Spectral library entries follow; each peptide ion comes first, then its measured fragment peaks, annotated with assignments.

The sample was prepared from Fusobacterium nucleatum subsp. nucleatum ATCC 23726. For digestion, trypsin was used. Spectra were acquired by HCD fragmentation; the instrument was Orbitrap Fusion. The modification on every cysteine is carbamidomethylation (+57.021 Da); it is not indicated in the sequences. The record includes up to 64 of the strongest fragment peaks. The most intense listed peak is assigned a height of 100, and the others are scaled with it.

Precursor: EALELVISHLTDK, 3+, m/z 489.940
Masse 129.1024 Int. 15 (y_1-H2O), Masse 130.0864 Int. 12 (y_1-NH3), Masse 133.0861 Int. 23, Masse 136.0758 Int. 8, Masse 147.1129 Int. 21 (y_1), Masse 155.0817 Int. 38,
Masse 157.1337 Int. 16, Masse 173.0923 Int. 38 (a_2), Masse 173.4496 Int. 17, Masse 173.4590 Int. 8, Masse 175.1192 Int. 14, Masse 177.1124 Int. 10,
Masse 183.0768 Int. 23 (b_2-H2O), Masse 185.1289 Int. 9, Masse 185.1651 Int. 66, Masse 197.1288 Int. 16, Masse 200.6191 Int. 12, Masse 201.0873 Int. 19 (b_2),
Masse 201.1234 Int. 13, Masse 213.1600 Int. 26, Masse 215.1394 Int. 84, Masse 225.0986 Int. 34, Masse 225.1240 Int. 9, Masse 243.1345 Int. 90,
Masse 251.1509 Int. 13, Masse 262.1403 Int. 16 (y_2), Masse 268.1663 Int. 9, Masse 296.1612 Int. 17 (b_3-H2O), Masse 303.1782 Int. 10, Masse 314.1717 Int. 7 (b_3),
Masse 320.1725 Int. 11 (internal-ISH-H2O), Masse 328.1259 Int. 14, Masse 338.1832 Int. 54 (internal-ISH), Masse 342.1234 Int. 17, Masse 342.2033 Int. 7 (internal-ELV), Masse 350.6857 Int. 23 (y_6²⁺),
Masse 356.2188 Int. 10 (internal-LEL), Masse 363.1884 Int. 31 (y_3), Masse 383.2046 Int. 15, Masse 400.2312 Int. 53, Masse 407.2280 Int. 15 (y_7²⁺), Masse 410.7225 Int. 7,
Masse 425.2051 Int. 8 (b_4-H2O), Masse 434.2027 Int. 7, Masse 439.2306 Int. 8 (internal-SHLT), Masse 451.2679 Int. 18 (internal-ISHL), Masse 456.7625 Int. 16 (y_8²⁺), Masse 467.2263 Int. 9 (internal-HLTD),
Masse 476.2725 Int. 37 (y_4), Masse 519.2558 Int. 17, Masse 550.3367 Int. 11, Masse 552.3140 Int. 7, Masse 554.1979 Int. 7, Masse 554.2582 Int. 15,
Masse 570.3370 Int. 14, Masse 613.3319 Int. 31 (y_5), Masse 667.3394 Int. 18, Masse 682.3536 Int. 12 (y_6-H2O), Masse 683.2402 Int. 14, Masse 700.3642 Int. 100 (y_6),
Masse 795.4361 Int. 9 (y_7-H2O), Masse 796.3232 Int. 7, Masse 813.4487 Int. 77 (y_7), Masse 912.5181 Int. 27 (y_8)
Confidence: 0.99

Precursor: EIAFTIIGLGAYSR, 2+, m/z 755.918
Masse 129.1024 Int. 17, Masse 130.0863 Int. 6, Masse 136.0757 Int. 19 (imm. Y), Masse 143.1180 Int. 12 (internal-IG-CO), Masse 147.1129 Int. 10, Masse 169.1335 Int. 6,
Masse 171.1131 Int. 12 (internal-IG), Masse 173.4524 Int. 46, Masse 175.1191 Int. 16 (y_1), Masse 185.1286 Int. 5 (internal-IA), Masse 187.1444 Int. 8, Masse 191.1183 Int. 7 (internal-AF-CO),
Masse 197.1287 Int. 20, Masse 199.1443 Int. 5, Masse 199.1806 Int. 16 (internal-II-CO), Masse 200.1396 Int. 5, Masse 201.1235 Int. 8, Masse 215.1393 Int. 74 (a_2),
Masse 219.1132 Int. 9 (internal-AF), Masse 225.1237 Int. 10 (b_2-H2O), Masse 227.1755 Int. 7 (internal-II), Masse 229.1186 Int. 11, Masse 231.1131 Int. 11 (internal-FT-H2O), Masse 243.1343 Int. 38 (b_2),
Masse 244.0932 Int. 11, Masse 249.1238 Int. 13 (internal-FT), Masse 258.1452 Int. 5, Masse 268.1662 Int. 6, Masse 284.1973 Int. 21 (internal-IIG), Masse 296.1609 Int. 15 (b_3-H2O),
Masse 299.1720 Int. 7 (internal-GLGA), Masse 302.1506 Int. 23 (internal-AFT-H2O), Masse 314.1717 Int. 21 (b_3), Masse 320.1611 Int. 13 (internal-AFT), Masse 326.1716 Int. 6, Masse 342.2019 Int. 7,
Masse 344.1976 Int. 5, Masse 369.2867 Int. 8, Masse 387.1669 Int. 5, Masse 397.2090 Int. 9, Masse 397.2821 Int. 11 (internal-IIGL), Masse 408.1891 Int. 7 (y_3-NH3),
Masse 413.2410 Int. 5, Masse 415.2338 Int. 11, Masse 425.2146 Int. 5 (y_3), Masse 431.1942 Int. 6, Masse 433.2457 Int. 7 (internal-IAFT), Masse 496.2510 Int. 6 (y_4),
Masse 510.2925 Int. 5, Masse 526.2675 Int. 12, Masse 544.2781 Int. 16 (b_5-H2O), Masse 553.2740 Int. 34 (y_5), Masse 562.2888 Int. 7 (b_5), Masse 657.3621 Int. 7 (b_6-H2O),
Masse 666.3585 Int. 17 (y_6), Masse 706.3554 Int. 7 (y_7-NH3), Masse 723.3796 Int. 100 (y_7), Masse 836.4636 Int. 100 (y_8), Masse 884.5208 Int. 6, Masse 930.4735 Int. 6,
Masse 949.5475 Int. 47 (y_9), Masse 1050.5948 Int. 64 (y_10), Masse 1197.6620 Int. 31 (y_11), Masse 1268.6990 Int. 27 (y_12)
Confidence: 0.99

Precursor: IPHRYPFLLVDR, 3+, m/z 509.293
Masse 129.1024 Int. 11, Masse 136.0758 Int. 40 (imm. Y), Masse 147.1129 Int. 11, Masse 158.0927 Int. 7 (y_1-NH3), Masse 173.1287 Int. 11, Masse 175.1192 Int. 71 (y_1),
Masse 185.1651 Int. 7, Masse 200.1397 Int. 11, Masse 201.1237 Int. 10, Masse 228.1347 Int. 13, Masse 229.1189 Int. 11, Masse 235.1195 Int. 14 (internal-PH),
Masse 260.1975 Int. 23, Masse 263.6486 Int. 14, Masse 273.1200 Int. 13 (y_2-NH3), Masse 277.1413 Int. 11, Masse 277.6461 Int. 12, Masse 282.1818 Int. 10,
Masse 290.1466 Int. 10 (y_2), Masse 294.1680 Int. 8 (internal-HR), Masse 326.1727 Int. 12, Masse 337.1829 Int. 19, Masse 351.1806 Int. 11, Masse 371.2300 Int. 10,
Masse 372.1888 Int. 8 (y_3-NH3), Masse 385.7095 Int. 40, Masse 386.1792 Int. 17, Masse 389.2152 Int. 38 (y_3), Masse 391.2210 Int. 13 (internal-PHR), Masse 399.7068 Int. 23,
Masse 428.2878 Int. 49, Masse 439.2484 Int. 7 (y_10³⁺), Masse 442.2517 Int. 20, Masse 456.2491 Int. 22 (b_7²⁺), Masse 471.5993 Int. 14 (y_11³⁺), Masse 473.2114 Int. 22,
Masse 488.3094 Int. 14, Masse 502.2998 Int. 78 (y_4), Masse 512.7910 Int. 8 (b_8²⁺), Masse 541.3725 Int. 7, Masse 554.2848 Int. 12 (internal-PHRY), Masse 589.8392 Int. 27 (y_9²⁺),
Masse 615.3840 Int. 45 (y_5), Masse 649.8566 Int. 10 (y_10-NH3²⁺), Masse 658.3691 Int. 100 (y_10²⁺), Masse 665.3020 Int. 9, Masse 673.3586 Int. 12, Masse 693.2974 Int. 35,
Masse 701.3543 Int. 13, Masse 704.4362 Int. 8, Masse 706.8955 Int. 82 (y_11²⁺), Masse 716.4400 Int. 9, Masse 762.4527 Int. 15 (y_6), Masse 770.4116 Int. 8,
Masse 798.4068 Int. 20 (internal-PHRYPF), Masse 819.4634 Int. 16, Masse 859.5056 Int. 23 (y_7), Masse 883.4950 Int. 12 (a_7), Masse 906.4956 Int. 21, Masse 911.4912 Int. 14 (b_7),
Masse 921.4272 Int. 9, Masse 1022.5689 Int. 24 (y_8), Masse 1141.6200 Int. 9, Masse 1238.6703 Int. 9
Confidence: 0.99

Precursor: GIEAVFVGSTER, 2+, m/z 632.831
Masse 120.0809 Int. 37 (imm. F), Masse 129.1024 Int. 47, Masse 130.0864 Int. 27, Masse 136.0758 Int. 9, Masse 143.1180 Int. 63 (a_2), Masse 147.1130 Int. 32,
Masse 171.1130 Int. 45 (b_2), Masse 173.0923 Int. 5 (internal-EA-CO), Masse 173.4516 Int. 7, Masse 175.1080 Int. 8, Masse 175.1192 Int. 23 (y_1), Masse 197.1652 Int. 6,
Masse 199.1081 Int. 7, Masse 199.1809 Int. 6, Masse 201.0873 Int. 14 (internal-EA), Masse 201.1238 Int. 5, Masse 215.1394 Int. 9 (internal-IE-CO), Masse 217.0975 Int. 6,
Masse 219.1497 Int. 7 (internal-VF-CO), Masse 234.1242 Int. 34, Masse 243.1345 Int. 6 (internal-IE), Masse 244.1086 Int. 5, Masse 247.1445 Int. 8 (internal-VF), Masse 249.1603 Int. 7,
Masse 251.1508 Int. 6, Masse 260.1976 Int. 7, Masse 261.1599 Int. 7, Masse 262.1193 Int. 12, Masse 262.1402 Int. 7, Masse 277.1554 Int. 6,
Masse 282.1455 Int. 7 (b_3-H2O), Masse 285.1353 Int. 9, Masse 300.1561 Int. 36 (b_3), Masse 304.1647 Int. 5 (y_2), Masse 318.1820 Int. 5 (internal-AVF), Masse 347.2300 Int. 5,
Masse 357.1779 Int. 7, Masse 371.1935 Int. 20 (b_4), Masse 373.1733 Int. 5, Masse 374.2431 Int. 6, Masse 405.2508 Int. 6, Masse 409.1880 Int. 6,
Masse 428.2332 Int. 10, Masse 442.2675 Int. 6, Masse 492.2426 Int. 9 (y_4), Masse 502.2698 Int. 5, Masse 520.2776 Int. 10, Masse 532.2379 Int. 6 (y_5-NH3),
Masse 546.2477 Int. 6, Masse 549.2643 Int. 59 (y_5), Masse 561.2892 Int. 13, Masse 605.3152 Int. 9, Masse 610.2850 Int. 5, Masse 648.3330 Int. 39 (y_6),
Masse 708.3582 Int. 11, Masse 718.4002 Int. 12, Masse 795.4019 Int. 100 (y_7), Masse 821.4423 Int. 5, Masse 855.4587 Int. 12, Masse 892.4706 Int. 6,
Masse 894.4703 Int. 38 (y_8), Masse 936.4687 Int. 8, Masse 965.5073 Int. 30 (y_9), Masse 1094.5499 Int. 17 (y_10)
Confidence: 0.99

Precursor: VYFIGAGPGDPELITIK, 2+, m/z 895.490
Masse 147.1130 Int. 17 (y_1), Masse 149.1748 Int. 8, Masse 175.1192 Int. 13, Masse 183.1131 Int. 9, Masse 185.1652 Int. 66, Masse 197.1289 Int. 9,
Masse 201.1238 Int. 23, Masse 213.1602 Int. 69, Masse 215.1394 Int. 10, Masse 227.1032 Int. 12, Masse 228.1348 Int. 11, Masse 229.1187 Int. 16,
Masse 233.1654 Int. 35, Masse 235.1446 Int. 57 (a_2), Masse 243.1345 Int. 19, Masse 251.1033 Int. 8, Masse 260.1975 Int. 8 (y_2), Masse 261.1602 Int. 13,
Masse 263.1396 Int. 100 (b_2), Masse 270.1090 Int. 13 (internal-PGD), Masse 283.1447 Int. 15, Masse 286.1405 Int. 7, Masse 288.0832 Int. 10, Masse 311.1396 Int. 13,
Masse 318.1819 Int. 13 (internal-FIG), Masse 320.1249 Int. 8, Masse 327.1306 Int. 14 (internal-GPGD), Masse 340.1876 Int. 29 (internal-PEL), Masse 342.2032 Int. 56, Masse 350.1717 Int. 10,
Masse 361.2456 Int. 17 (y_3), Masse 365.1874 Int. 12, Masse 387.1524 Int. 10, Masse 401.1677 Int. 11, Masse 410.2084 Int. 29 (b_3), Masse 441.2718 Int. 10,
Masse 453.2721 Int. 15 (internal-PELI), Masse 461.2108 Int. 15, Masse 474.3297 Int. 10 (y_4), Masse 511.2995 Int. 11, Masse 523.2609 Int. 9, Masse 536.3087 Int. 12,
Masse 576.2382 Int. 7, Masse 587.4140 Int. 11 (y_5), Masse 609.2899 Int. 14 (internal-PGDPEL), Masse 666.3107 Int. 8, Masse 669.3691 Int. 26, Masse 779.3935 Int. 9,
Masse 782.4528 Int. 11, Masse 794.3720 Int. 9, Masse 813.5094 Int. 71 (y_7), Masse 915.4911 Int. 10, Masse 1030.5179 Int. 11, Masse 1039.5541 Int. 11,
Masse 1082.6089 Int. 23 (y_10), Masse 1139.6306 Int. 22 (y_11), Masse 1150.5604 Int. 8, Masse 1168.5953 Int. 14, Masse 1244.6481 Int. 9, Masse 1267.6884 Int. 18 (y_13),
Masse 1279.6312 Int. 11, Masse 1296.6547 Int. 14, Masse 1395.7230 Int. 22, Masse 1494.7870 Int. 8
Confidence: 0.99